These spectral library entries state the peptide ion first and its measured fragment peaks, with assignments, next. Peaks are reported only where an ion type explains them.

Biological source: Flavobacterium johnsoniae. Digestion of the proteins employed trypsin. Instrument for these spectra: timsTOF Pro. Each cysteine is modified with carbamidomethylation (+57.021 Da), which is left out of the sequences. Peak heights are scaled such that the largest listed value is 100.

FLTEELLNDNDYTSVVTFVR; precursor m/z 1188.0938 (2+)
344.194 | 2 <b3-H2O>
473.226 | 2 <internal LTEE>
491.248 | 1 <b4>
522.302 | 11 <y4>
592.297 | 3 <a5>
602.278 | 1 <b5-H2O>
620.284 | 3 <b5>
621.368 | 7 <y5>
715.372 | 3 <b6-H2O>
720.448 | 2 <y6>
733.374 | 7 <b6>
846.456 | 4 <b7>
908.533 | 2 <y8>
909.531 | 2 <y8 iso1>
943.472 | 2 <b8-NH3>
1057.514 | 1 <b9-H2O>
1304.604 | 1 <b11>
1415.679 | 4 <y12>
1467.656 | 3 <b12>
1529.725 | 3 <y13>
2375.182 | 100 <parent>
Match probability: 99%

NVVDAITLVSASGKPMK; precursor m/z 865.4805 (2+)
286.138 | 3 <internal VDA>
313.183 | 4 <b3>
375.203 | 17 <y3>
428.215 | 7 <b4>
471.254 | 4 <a5>
481.243 | 4 <b5-H2O>
482.228 | 4 <b5-NH3>
499.251 | 34 <b5>
584.342 | 8 <a6>
612.335 | 21 <b6>
629.335 | 3 <y6-H2O>
695.373 | 3 <b7-H2O>
709.389 | 3 <y14^2>
713.378 | 14 <b7>
718.391 | 7 <y7>
750.420 | 3 <y15-NH3^2>
805.425 | 28 <y8>
809.446 | 11 <b8-NH3>
826.471 | 7 <b8>
904.499 | 8 <y9>
925.533 | 4 <b9>
1017.562 | 15 <y10>
1118.623 | 50 <y11>
1417.772 | 8 <y14>
1729.953 | 100 <parent>
Match probability: 99%

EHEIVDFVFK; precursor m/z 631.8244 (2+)
294.184 | 21 <y2>
378.142 | 42 <b3-H2O>
393.249 | 20 <y3>
396.148 | 52 <b3>
479.263 | 22 <internal HEIV>
491.218 | 28 <b4-H2O>
567.301 | 50 <y9^2>
655.338 | 38 <y5>
705.321 | 100 <b6-H2O>
723.328 | 27 <b6>
754.412 | 60 <y6>
852.396 | 19 <b7-H2O>
867.488 | 90 <y7>
951.451 | 16 <b8-H2O>
969.476 | 25 <b8>
978.525 | 19 <y8-H2O>
979.530 | 26 <y8-NH3>
996.536 | 49 <y8>
Match probability: 99%

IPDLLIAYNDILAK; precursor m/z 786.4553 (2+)
326.169 | 19 <b3>
411.259 | 6 <a4>
439.253 | 7 <b4>
552.342 | 21 <b5>
559.349 | 6 <y5>
673.388 | 7 <y6>
836.461 | 4 <y7>
907.479 | 38 <y8>
1020.574 | 48 <y9>
1133.675 | 9 <y10>
1571.909 | 100 <parent>
Match probability: 99%